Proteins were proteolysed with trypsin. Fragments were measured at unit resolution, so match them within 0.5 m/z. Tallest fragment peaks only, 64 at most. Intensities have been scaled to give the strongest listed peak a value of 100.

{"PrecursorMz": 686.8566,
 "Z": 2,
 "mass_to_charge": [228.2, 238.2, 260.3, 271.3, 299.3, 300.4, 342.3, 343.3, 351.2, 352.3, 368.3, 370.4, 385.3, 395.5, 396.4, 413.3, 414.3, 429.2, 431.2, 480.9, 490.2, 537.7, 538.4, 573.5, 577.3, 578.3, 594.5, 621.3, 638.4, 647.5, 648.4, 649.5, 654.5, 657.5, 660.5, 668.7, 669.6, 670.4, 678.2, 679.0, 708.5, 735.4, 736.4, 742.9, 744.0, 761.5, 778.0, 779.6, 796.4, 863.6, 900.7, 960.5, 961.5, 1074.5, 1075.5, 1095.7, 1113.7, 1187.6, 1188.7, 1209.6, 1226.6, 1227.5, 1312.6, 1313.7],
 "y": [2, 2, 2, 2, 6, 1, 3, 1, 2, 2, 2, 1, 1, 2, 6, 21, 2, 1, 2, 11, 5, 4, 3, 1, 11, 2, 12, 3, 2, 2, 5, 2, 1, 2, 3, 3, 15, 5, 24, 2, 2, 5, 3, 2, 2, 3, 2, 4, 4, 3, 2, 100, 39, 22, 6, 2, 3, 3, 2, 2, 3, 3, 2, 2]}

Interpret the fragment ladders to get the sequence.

Taking the precursor at m/z 686.8566 with its charge of 2+, we get a neutral mass of 1371.699 Da.

From a start of water plus a proton (19.018), the y ions read from the C-terminal end:
y2 260.3: +241.3 = a gap consistent with K/Q + L/I
y4 490.2: +229.9 = a gap consistent with D + D, or E + T, or M + V
y5 577.3: +87.1 = S
y6 648.4: +71.1 = A
y7 735.4: +87.0 = S
y8 863.6: +128.2 = K/Q
y9 960.5: +96.9 = P
y10 1074.5: +114.0 = N
y11 1187.6: +113.1 = L/I
From the last y ion up to MH+: 185.1 = a gap consistent with A + N, or G + K/Q

In the b series, reading runs from the N-terminus and begins at a proton (1.007):
b? 299.3: +298.3 = an unresolved gap
b? 413.3: +114.0 = N
b? 638.4: +225.1 = a gap consistent with K/Q + P
b? 796.4: +158.0 = a gap consistent with A + S, or G + T
b? 1113.7: +317.3 = a gap consistent with M + W
b? 1226.6: +112.9 = L/I
From the final b ion to the full peptide (MH+, water subtracted): 128.1 = K/Q

Together the steps give [185.1]LNP(K/Q)SAS[229.9]L(K/Q), with each open stretch written as its mass. Any L could be I.

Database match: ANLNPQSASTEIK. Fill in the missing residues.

185.1 = AN (calculated 185.080)
229.9 = TE (calculated 230.090)
Calculated mass 1371.699 Da; observed 1371.699 Da.

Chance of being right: 0.99
Peaks accounted for: y2 = 260.3 | a3 = 271.3 | b3 = 299.3 | y7++ = 368.3 | b4 = 413.3 | b4 isotope = 414.3 | y9++ = 480.9 | y4 = 490.2 | y10++ = 537.7 | y5 = 577.3 | y5 isotope = 578.3 | y11++ = 594.5 | b6-NH3 = 621.3 | b6 = 638.4 | y6 = 648.4 | y6 isotope = 649.5 | precursor-H2O++ = 678.2 | y7 = 735.4 | b8 = 796.4 | y8 = 863.6 | y9 = 960.5 | y9 isotope = 961.5 | y10 = 1074.5 | y10 isotope = 1075.5 | b11-H2O = 1095.7 | b11 = 1113.7 | y11 = 1187.6 | y11 isotope = 1188.7 | b12 = 1226.6